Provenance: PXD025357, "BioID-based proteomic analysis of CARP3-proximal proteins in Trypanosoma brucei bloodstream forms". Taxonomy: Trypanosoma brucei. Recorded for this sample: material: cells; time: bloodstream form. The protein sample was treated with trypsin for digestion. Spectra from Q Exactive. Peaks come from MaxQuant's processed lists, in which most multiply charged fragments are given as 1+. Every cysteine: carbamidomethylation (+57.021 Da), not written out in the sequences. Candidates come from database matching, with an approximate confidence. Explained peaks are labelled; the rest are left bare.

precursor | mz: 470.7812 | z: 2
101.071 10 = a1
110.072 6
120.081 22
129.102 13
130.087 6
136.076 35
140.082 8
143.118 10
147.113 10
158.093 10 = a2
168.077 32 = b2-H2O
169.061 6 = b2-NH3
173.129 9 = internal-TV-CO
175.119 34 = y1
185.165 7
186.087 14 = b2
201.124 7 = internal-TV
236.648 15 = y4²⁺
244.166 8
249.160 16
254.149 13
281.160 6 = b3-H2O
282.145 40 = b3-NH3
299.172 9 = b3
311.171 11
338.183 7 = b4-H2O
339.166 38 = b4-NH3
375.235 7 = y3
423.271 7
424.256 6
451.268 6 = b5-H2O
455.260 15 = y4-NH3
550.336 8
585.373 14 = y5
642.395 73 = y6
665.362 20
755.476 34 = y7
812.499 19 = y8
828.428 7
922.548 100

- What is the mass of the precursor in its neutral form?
  Using (m/z − 1.00728) × 2, the mass is 939.548 Da.

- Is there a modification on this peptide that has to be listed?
  None to report.

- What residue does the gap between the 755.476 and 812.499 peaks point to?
  The two peaks differ by 57.023; this matches glycine (G), residue mass 57.021.

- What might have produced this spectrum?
  1. QGLGLPTVR - confident, 99%

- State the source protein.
  NGG1 interacting factor 3-like (Tb11.02.5000, Q384V6), residues 172 to 180.

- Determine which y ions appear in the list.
  y1, y3, y4, y5, y6, y7 and y8.

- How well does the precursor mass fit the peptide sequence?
  The m/z should be 470.7824 in theory, so the error is -2.5 ppm.